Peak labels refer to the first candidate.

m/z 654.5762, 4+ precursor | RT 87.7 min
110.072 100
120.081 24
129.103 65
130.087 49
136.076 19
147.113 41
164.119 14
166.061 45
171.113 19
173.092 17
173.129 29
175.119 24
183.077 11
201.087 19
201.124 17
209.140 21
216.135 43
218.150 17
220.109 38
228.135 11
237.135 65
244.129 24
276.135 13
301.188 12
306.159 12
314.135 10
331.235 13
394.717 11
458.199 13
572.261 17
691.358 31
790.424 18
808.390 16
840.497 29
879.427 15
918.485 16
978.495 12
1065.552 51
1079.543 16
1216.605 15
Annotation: 175.119 (y_1); 306.159 (y_2); 572.261 (y_4); 808.390 (y_6); 879.427 (y_7); 978.495 (y_8); 1079.543 (y_9); 1216.605 (y_10); 201.087 (b_2); 183.077 (b_2-H2O); 173.092 (a_2); 314.135 (int(PTD)); 110.072 (immonium H)
Rank 1: EALSIEPTDAWSVHTVAHVHEMR [0.90]
Mods: none
Precursor error: +6.1 ppm
Intensity explained: 27%
Cleavages seen: 9 of 22
Protein: Tetratricopeptide repeat protein 38 (Ttc38, A3KMP2)
Neutral mass: 2614.276 Da
Residues the ladder does not order: E1-A2, L3-V13, H18-V19, H20-E21

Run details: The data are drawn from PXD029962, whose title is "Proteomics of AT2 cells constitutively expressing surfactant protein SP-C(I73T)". The specimen is from Mus musculus. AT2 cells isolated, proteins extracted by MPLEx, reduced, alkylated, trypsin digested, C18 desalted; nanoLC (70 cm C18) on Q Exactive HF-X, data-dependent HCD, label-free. Conditions of this sample: strain: C57BL/6J; material: isolated lung alveolar type 2 cells; genotype: Sftpc I73T knock-in (I73T/CreERT). Protein digestion was performed with trypsin. Fragmentation mode: HCD.